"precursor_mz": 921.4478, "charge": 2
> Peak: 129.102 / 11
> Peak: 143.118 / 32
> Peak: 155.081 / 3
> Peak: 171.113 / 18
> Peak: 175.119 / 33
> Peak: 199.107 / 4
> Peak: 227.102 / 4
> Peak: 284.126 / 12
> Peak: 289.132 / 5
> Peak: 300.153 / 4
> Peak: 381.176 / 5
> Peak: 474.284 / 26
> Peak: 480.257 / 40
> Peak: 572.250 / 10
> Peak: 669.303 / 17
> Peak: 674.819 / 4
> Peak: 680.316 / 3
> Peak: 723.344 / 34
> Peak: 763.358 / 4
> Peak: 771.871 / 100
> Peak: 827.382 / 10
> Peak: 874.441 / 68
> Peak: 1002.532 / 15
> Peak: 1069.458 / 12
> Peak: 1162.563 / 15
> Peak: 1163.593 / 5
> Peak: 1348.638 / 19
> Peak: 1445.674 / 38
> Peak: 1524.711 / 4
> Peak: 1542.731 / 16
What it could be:
1) AVEPPGEC(+57.02)KPTSEVWR (almost certain, 99%)
PTMs: carbamidomethylation on C8 | Monoisotopic mass: 1840.8778 Da | Precursor mass error: +1.8 ppm | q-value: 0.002 | Neutral mass: 1840.881 Da | Order taken from the database: A1-V2, G6-E7, P10-W15
Fragment assignments: y1 at 175.119, y7 at 874.441, y8 at 1002.532, y9 at 1162.563, y11 at 1348.638, y11 2+ at 674.819, y12 at 1445.674, y12 2+ at 723.344, y13 at 1542.731, y13 2+ at 771.871, b2 at 171.113, b3 at 300.153, b7 at 680.316, y13-H2O at 1524.711, y13-NH3 2+ at 763.358, y14-H2O 2+ at 827.382, a2 at 143.118, int(PG) at 155.081, int(PT) at 199.107, int(EP) at 227.102, int(PGE) at 284.126, int(C(+57.02)K) at 289.132, int(EPPG) at 381.176, int(PGEC(+57.02)K) at 572.250, int(PPGEC(+57.02)K) at 669.303

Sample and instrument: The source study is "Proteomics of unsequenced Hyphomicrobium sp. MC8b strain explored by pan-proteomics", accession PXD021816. Sample source (organism): Hyphomicrobium sp. MC8b. Experimental condition: strain: MC8b; material: cells; medium: mineral minimal medium; time: exponential phase; genome: PRJEB40967. The proteins were cleaved with trypsin. These spectra were measured on Q Exactive HF.